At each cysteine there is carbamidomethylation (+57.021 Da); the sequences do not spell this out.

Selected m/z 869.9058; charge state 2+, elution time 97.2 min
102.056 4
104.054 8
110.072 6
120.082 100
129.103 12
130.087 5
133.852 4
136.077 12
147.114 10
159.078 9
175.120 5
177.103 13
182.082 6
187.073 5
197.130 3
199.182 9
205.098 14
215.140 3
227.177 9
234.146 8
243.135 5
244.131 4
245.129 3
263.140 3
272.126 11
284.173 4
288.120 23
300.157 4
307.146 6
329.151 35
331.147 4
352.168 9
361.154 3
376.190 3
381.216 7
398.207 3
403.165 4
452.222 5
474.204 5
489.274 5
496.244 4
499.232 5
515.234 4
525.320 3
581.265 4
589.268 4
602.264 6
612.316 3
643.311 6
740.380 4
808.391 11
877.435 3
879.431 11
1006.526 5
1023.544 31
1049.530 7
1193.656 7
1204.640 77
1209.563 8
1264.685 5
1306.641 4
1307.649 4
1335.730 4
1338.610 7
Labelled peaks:
147.11,y1 +K
234.15,y2 +S
452.22,y4 +SM
581.27,y5 +E
808.39,y8 +GGI
879.43,y9 +A
1049.53,y11 +GL
1209.56,y12 +C
1338.61,y13 +E
159.08,b2 +TG
288.12,b3 +E
129.10,y1-H2O
130.09,y1-NH3
102.06,imm. E
104.05,imm. M
Peptide: TGEIECGLAGGIESMSK (very high)
Formula: C70H119N19O28S2
Calculated mass: 1737.7913 Da
Backbone bonds with an ion: 11 of 16
Order not fixed by the main ion series: T1-G2, G7-L8, G10-I12, S14-M15

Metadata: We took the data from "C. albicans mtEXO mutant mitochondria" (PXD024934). The sample under study is from Candida albicans. Sample details: material: isolated mitochondria; extract: FASP trypsin digest. Digestion enzyme: trypsin. The peptide ions were fragmented by HCD; the mass spectrometer was LTQ Orbitrap Elite.